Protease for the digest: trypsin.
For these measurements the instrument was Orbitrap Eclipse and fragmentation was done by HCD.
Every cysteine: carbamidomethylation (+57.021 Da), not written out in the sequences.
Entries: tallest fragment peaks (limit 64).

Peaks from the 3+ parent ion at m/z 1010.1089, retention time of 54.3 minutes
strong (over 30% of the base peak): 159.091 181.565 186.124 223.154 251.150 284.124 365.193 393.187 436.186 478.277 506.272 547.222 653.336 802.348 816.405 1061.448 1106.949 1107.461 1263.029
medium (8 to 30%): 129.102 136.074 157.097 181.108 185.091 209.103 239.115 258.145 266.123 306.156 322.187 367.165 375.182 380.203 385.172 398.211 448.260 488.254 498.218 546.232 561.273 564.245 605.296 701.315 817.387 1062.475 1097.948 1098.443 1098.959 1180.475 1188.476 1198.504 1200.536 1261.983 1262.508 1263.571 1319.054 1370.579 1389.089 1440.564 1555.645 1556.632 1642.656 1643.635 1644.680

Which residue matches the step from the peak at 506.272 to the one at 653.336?
The separation is 147.064, consistent with phenylalanine (F) at residue mass 147.068.

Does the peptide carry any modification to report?
Modifications to report: none.

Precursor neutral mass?
The expression (m/z − 1.00728) × 3 evaluates to 3027.305 Da.

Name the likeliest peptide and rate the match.
SPAHLFYPGETWSDAGNHCVTHQCEK
Certainty: 0.99
Alternatives: none close

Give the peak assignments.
[(129.102, "y(1)-H2O"), (136.074, "Y immonium"), (157.097, "a(2)"), (159.091, "W immonium"), (181.108, "internal-AH-CO"), (185.091, "b(2)"), (209.103, "internal-AH"), (223.154, "internal-HL-CO"), (239.115, "internal-TH"), (251.150, "internal-HL"), (258.145, "y(2)-H2O"), (266.123, "internal-HQ"), (284.124, "internal-PGE"), (306.156, "internal-PAH"), (322.187, "internal-AHL"), (365.193, "a(4)"), (375.182, "b(4)-H2O"), (385.172, "internal-PGET"), (393.187, "b(4)"), (436.186, "y(3)"), (478.277, "a(5)"), (488.254, "b(5)-H2O"), (506.272, "b(5)"), (546.232, "y(4)-H2O"), (547.222, "y(4)-NH3"), (564.245, "y(4)"), (653.336, "b(6)"), (701.315, "y(5)"), (802.348, "y(6)"), (816.405, "b(7)"), (1061.448, "y(8)"), (1097.948, "y(19)-H2O^2+"), (1098.443, "y(19)-NH3^2+"), (1106.949, "y(19)^2+"), (1180.475, "y(9)-H2O"), (1188.476, "y(20)^2+"), (1198.504, "y(9)"), (1555.645, "y(13)"), (1642.656, "y(14)")]